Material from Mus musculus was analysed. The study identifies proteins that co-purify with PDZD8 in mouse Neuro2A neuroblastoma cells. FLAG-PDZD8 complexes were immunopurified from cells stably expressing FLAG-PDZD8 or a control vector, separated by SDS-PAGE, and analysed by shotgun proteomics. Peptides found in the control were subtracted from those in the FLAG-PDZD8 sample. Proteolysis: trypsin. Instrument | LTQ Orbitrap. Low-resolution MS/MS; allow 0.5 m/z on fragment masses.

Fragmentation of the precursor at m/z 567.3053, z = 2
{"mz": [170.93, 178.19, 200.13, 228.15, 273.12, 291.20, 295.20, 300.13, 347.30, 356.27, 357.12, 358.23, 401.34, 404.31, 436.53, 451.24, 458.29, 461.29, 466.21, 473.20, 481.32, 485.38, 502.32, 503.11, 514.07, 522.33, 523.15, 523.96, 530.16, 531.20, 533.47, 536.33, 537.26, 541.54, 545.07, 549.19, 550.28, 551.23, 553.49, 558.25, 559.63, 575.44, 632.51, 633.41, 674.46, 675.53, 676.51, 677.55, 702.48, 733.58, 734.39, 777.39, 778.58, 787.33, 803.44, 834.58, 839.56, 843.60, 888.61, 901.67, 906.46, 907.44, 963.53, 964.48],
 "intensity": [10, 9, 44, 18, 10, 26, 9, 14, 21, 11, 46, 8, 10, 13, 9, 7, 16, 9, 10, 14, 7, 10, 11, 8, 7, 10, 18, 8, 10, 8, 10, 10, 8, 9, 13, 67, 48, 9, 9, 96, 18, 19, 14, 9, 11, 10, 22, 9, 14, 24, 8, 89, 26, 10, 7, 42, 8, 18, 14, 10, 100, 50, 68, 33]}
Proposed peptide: [Carbamidomethyl]-AVETTDIISK (confidence 0.85)
Modified residues: carbamidomethylation on the N-terminus
Theoretical neutral mass: 1132.5976 Da
Intensity explained: 44%
Order not shown by the fragments: A1-V2, I8-K10
Annotated peaks:
a2	200.13
b2	228.15
y3	347.30
b3	357.12
b3 M+1	358.23
b4	458.29
prec-H2O²⁺	558.25
y5	575.44
b6	674.46
y6	676.51
y6 M+1	677.55
y7	777.39
y7 M+1	778.58
b7	787.33
y8	906.46
y8 M+1	907.44